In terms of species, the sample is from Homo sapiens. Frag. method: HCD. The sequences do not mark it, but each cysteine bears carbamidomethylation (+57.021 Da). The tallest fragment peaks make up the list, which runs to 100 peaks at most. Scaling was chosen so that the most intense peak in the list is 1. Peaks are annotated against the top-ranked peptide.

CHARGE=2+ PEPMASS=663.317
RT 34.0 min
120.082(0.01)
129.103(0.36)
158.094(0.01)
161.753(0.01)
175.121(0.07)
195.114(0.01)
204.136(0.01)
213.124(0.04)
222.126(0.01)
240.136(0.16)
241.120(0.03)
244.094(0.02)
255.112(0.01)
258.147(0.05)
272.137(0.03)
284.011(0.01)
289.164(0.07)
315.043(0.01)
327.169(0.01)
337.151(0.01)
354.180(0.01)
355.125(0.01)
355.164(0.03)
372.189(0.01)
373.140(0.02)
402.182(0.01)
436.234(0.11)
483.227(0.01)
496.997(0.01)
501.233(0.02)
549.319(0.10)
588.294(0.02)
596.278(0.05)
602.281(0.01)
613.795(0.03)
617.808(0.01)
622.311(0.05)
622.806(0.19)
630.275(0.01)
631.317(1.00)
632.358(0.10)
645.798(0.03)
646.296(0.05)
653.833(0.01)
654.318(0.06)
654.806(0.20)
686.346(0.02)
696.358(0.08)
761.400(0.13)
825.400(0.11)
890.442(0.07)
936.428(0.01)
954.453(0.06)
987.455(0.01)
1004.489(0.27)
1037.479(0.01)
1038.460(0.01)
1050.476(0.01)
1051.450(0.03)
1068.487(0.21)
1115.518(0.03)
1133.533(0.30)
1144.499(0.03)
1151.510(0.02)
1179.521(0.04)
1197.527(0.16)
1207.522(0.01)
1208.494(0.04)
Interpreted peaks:
m/z 120.082: imm. F
m/z 158.094: y1-NH3
m/z 175.121: y1
m/z 240.136: b2-H2O
m/z 241.120: b2-NH3
m/z 258.147: b2
m/z 272.137: y2-NH3
m/z 289.164: y2
m/z 354.180: b3-H2O
m/z 355.125: internal ENE-H2O
m/z 355.164: b3-NH3
m/z 372.189: b3
m/z 373.140: internal ENE
m/z 436.234: y3
m/z 483.227: b4-H2O
m/z 501.233: b4
m/z 549.319: y4
m/z 602.281: a5
m/z 630.275: b5
m/z 631.317: parent-CH4SO²⁺
m/z 632.358: y5-CH4SO
m/z 654.318: parent-H2O²⁺
m/z 654.806: parent-NH3²⁺
m/z 696.358: y5
m/z 761.400: y6-CH4SO
m/z 825.400: y6
m/z 890.442: y7-CH4SO
m/z 936.428: y7-H2O
m/z 954.453: y7
m/z 1004.489: y8-CH4SO
m/z 1037.479: b8
m/z 1050.476: y8-H2O
m/z 1051.450: y8-NH3
m/z 1068.487: y8
m/z 1133.533: y9-CH4SO
m/z 1151.510: b9
m/z 1179.521: y9-H2O
m/z 1197.527: y9
Leading candidate: KENEEM[Oxidation]LFNR, secure, 99%
Formula: C55H88N16O20S
Organism: Homo sapiens
Observed mass: 1324.619 Da
Stretches of unproven order: none